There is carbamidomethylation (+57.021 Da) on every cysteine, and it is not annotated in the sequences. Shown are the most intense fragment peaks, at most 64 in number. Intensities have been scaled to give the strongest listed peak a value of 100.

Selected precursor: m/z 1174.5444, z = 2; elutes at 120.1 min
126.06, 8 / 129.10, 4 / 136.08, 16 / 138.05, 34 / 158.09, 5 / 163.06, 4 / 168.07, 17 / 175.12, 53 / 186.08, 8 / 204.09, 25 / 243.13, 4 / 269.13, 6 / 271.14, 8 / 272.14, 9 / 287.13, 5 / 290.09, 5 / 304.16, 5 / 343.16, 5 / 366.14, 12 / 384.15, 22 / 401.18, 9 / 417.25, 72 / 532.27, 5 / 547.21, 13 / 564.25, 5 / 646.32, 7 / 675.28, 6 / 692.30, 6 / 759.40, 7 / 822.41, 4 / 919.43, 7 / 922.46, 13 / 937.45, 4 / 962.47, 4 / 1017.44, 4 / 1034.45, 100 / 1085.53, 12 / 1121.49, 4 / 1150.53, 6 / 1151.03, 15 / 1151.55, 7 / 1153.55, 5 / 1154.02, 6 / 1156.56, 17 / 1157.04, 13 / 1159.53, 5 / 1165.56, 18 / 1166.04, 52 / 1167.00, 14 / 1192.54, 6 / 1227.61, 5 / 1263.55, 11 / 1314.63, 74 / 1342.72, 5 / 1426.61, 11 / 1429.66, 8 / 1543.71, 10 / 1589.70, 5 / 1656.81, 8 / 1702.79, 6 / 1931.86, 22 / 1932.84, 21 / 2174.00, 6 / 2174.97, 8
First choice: [+27.9949]-SREYQLNDSAAYYLNDLER
Certainty: 0.80
Competing matches: S[+27.9949]REYQLNDSAAYYLNDLER (confidence 0.05)
Protein match: Guanine nucleotide-binding protein G(i) subunit alpha-2 (Gnai2, P08752); Organism: Mus musculus; Observed mass: 2347.074 Da
Peak labels (top candidate): 136.08 = Y immonium, 158.09 = y1-NH3, 175.12 = y1, 243.13 = internal-LE, 272.14 = b2, 287.13 = y2-NH3, 304.16 = y2, 343.16 = internal-LND, 384.15 = b3-NH3, 401.18 = b3, 417.25 = y3, 532.27 = y4, 547.21 = b4-NH3, 564.25 = b4, 646.32 = y5, 675.28 = b5-NH3, 692.30 = b5, 759.40 = y6, 919.43 = b7, 922.46 = y7, 1017.44 = b8-NH3, 1034.45 = b8, 1085.53 = y8, 1121.49 = b9, 1156.56 = y9, 1165.56 = precursor-H2O++, 1166.04 = precursor-NH3++, 1192.54 = b10, 1227.61 = y10, 1263.55 = b11, 1314.63 = y11, 1426.61 = b12, 1429.66 = y12, 1543.71 = y13, 1589.70 = b13, 1656.81 = y14, 1702.79 = b14, 1931.86 = b16, 2174.00 = b18

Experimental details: Sample species: Mus musculus. Sample details: genotype: wild type; material: spleen; extract: integral membrane fraction (carbonate-extracted); time: adult. The protease used was trypsin.